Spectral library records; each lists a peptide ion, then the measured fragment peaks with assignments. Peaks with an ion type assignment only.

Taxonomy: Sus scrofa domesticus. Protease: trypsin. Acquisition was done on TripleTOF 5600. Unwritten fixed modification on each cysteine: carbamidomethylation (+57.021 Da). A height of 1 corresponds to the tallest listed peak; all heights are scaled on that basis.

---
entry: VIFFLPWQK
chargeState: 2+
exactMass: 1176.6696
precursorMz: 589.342
mzs: [1078.615, 965.519, 818.454, 671.387, 620.381, 558.304, 541.280, 525.282, 521.315, 507.290, 483.264, 461.249, 412.197, 408.226, 360.229, 295.142, 284.138, 275.168, 267.149, 261.159, 258.145, 256.144, 213.160, 185.165, 129.102]
intensities: [0.062, 1.000, 0.234, 0.217, 0.026, 0.630, 0.031, 0.031, 0.016, 0.041, 0.046, 0.062, 0.091, 0.086, 0.108, 0.102, 0.056, 0.041, 0.146, 0.031, 0.045, 0.036, 0.178, 0.172, 0.010]
assignment: ["y(8)", "y(7)", "y(6)", "y(5)", "b(5)", "y(4)", "y(4)-NH3", "LPWQ internal", "IFFL internal", "b(4)", "y(7) 2+", "y(3)", "PWQ internal", "IFF internal", "b(3)", "FF internal", "PW internal", "y(2)", "FF-CO internal", "IF internal", "y(2)-NH3", "PW-CO internal", "b(2)", "a(2)", "y(1)-H2O"]
Confidence: very strong

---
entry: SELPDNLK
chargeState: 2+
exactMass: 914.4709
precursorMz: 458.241
mzs: [828.439, 699.402, 586.317, 489.267, 440.216, 374.239, 350.207, 330.166, 327.127, 217.080, 189.084]
intensities: [0.023, 0.560, 1.000, 0.062, 0.091, 0.053, 0.085, 0.136, 0.039, 0.312, 0.112]
assignment: ["y(7)", "y(6)", "y(5)", "y(4)", "LPDN internal", "y(3)", "y(6) 2+", "b(3)", "PDN internal", "b(2)", "a(2)"]
Confidence: very strong